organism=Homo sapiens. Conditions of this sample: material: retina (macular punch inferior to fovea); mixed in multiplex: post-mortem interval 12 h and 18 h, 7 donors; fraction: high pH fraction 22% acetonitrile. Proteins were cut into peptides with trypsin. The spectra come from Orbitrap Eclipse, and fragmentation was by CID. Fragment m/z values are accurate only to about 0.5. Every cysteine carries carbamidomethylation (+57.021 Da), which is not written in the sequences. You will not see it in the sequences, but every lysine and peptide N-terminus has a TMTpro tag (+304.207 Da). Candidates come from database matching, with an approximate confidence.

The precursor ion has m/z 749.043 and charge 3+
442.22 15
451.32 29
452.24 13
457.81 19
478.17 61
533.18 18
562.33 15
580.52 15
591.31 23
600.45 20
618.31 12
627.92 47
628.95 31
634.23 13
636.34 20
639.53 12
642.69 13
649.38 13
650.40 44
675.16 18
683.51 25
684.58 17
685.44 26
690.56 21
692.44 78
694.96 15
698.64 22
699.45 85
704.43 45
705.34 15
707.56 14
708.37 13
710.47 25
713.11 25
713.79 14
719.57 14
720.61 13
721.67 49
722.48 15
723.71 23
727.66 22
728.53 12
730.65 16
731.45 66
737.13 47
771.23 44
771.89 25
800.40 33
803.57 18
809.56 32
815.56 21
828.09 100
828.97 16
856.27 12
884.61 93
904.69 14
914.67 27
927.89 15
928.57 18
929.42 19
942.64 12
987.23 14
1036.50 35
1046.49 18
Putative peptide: QEFVDM[Oxidation]EGWVLLSTDR [90%]
Mods: oxidation on M6; Calculated mass: 2244.1057 Da; Bond coverage: 9 of 15; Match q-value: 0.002; Protein: Laminin subunit alpha-5 (LAMA5, O15230); Residues: 1645-1660; Organism: Homo sapiens; Measured neutral mass: 2244.107 Da
Marked peaks:
478.17,y4
591.31,y5 +L
704.43,y6 +L
803.57,y7 +V
1046.49,y9 +GW
719.57,y12^2 +DM[Oxidation]E
562.33,b2 +QE
721.67,b9^2
771.23,b10^2 +V
828.09,b11^2 +L
884.61,b12^2 +L
927.89,b13^2 +S
1036.50,b15^2 +TD
705.34,y6 M+1